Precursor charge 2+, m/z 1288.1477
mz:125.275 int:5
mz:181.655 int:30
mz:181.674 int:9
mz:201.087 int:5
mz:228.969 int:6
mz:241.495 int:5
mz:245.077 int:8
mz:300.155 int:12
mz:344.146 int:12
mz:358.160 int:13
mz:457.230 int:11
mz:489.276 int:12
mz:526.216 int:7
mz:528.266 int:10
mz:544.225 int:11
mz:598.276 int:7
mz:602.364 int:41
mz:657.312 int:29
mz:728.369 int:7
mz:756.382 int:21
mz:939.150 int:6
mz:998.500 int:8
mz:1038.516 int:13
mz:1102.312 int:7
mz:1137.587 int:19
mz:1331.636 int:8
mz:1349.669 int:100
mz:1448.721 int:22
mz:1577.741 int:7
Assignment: AEVEDLVLEEVPDVSYADIGGLSR
Certainty: secure, 99%
Calculated mass: 2574.2701 Da
Precursor error: +4.2 ppm
Bond coverage: 12 of 23
Organism: Mycobacterium tuberculosis
Neutral mass: 2574.281 Da
Residues the ladder does not order: A1-E2, E4-D5, L8-E9, P12-D13, S15-D18, G20-R24
Matched peaks:
mz:125.275 int:5 = unassigned
mz:181.655 int:30 = unassigned
mz:181.674 int:9 = unassigned
mz:201.087 int:5 = b2
mz:228.969 int:6 = unassigned
mz:241.495 int:5 = unassigned
mz:245.077 int:8 = int. ED
mz:300.155 int:12 = b3
mz:344.146 int:12 = int. VED
mz:358.160 int:13 = int. EVE
mz:457.230 int:11 = int. VEDL
mz:489.276 int:12 = y5
mz:526.216 int:7 = b5-H2O
mz:528.266 int:10 = unassigned
mz:544.225 int:11 = b5
mz:598.276 int:7 = unassigned
mz:602.364 int:41 = y6
mz:657.312 int:29 = b6
mz:728.369 int:7 = unassigned
mz:756.382 int:21 = b7
mz:939.150 int:6 = unassigned
mz:998.500 int:8 = b9
mz:1038.516 int:13 = y10
mz:1102.312 int:7 = unassigned
mz:1137.587 int:19 = y11
mz:1331.636 int:8 = y13-H2O
mz:1349.669 int:100 = y13
mz:1448.721 int:22 = y14
mz:1577.741 int:7 = unassigned

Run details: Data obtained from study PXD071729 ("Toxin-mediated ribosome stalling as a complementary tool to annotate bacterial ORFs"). Sample species: Mycobacterium tuberculosis H37Rv. Cleavage enzyme: trypsin. The measurements were made on Orbitrap Eclipse.